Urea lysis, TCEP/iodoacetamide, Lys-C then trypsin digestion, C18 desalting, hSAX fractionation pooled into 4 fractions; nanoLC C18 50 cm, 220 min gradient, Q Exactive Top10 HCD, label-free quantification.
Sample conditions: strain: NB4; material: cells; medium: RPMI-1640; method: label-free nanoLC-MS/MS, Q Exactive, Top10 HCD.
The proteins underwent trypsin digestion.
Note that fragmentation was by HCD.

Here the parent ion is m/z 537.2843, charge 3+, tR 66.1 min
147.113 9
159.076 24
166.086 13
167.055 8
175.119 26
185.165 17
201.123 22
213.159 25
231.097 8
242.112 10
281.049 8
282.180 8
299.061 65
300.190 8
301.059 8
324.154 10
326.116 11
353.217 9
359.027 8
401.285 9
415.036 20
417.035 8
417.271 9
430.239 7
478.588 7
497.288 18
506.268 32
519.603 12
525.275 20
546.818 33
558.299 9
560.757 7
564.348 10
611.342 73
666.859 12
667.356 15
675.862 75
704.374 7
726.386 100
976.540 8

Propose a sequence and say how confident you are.
1) GTTEEVC(cam)RIYLLR (very high, 99%)

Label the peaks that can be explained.
726.386 y11(2+), 675.862 y10(2+), 611.342 y9(2+), 546.818 y8(2+), 175.119 y1, 159.076 b2, 497.288 y7(2+), 667.356 y10-NH3(2+), 666.859 y10-H2O(2+), 564.348 y4, 242.112 b3-H2O, 417.271 y6(2+), 401.285 y3, 976.540 y7-NH3, 231.097 int(TE)

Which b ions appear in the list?
b2.

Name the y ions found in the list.
y1, y3, y4, y6, y7, y8, y9, y10 and y11.

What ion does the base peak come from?
m/z: 726.386 | Ion: y11(2+) | Description: the last 11 residues (TEEVCRIYLLR), charge 2+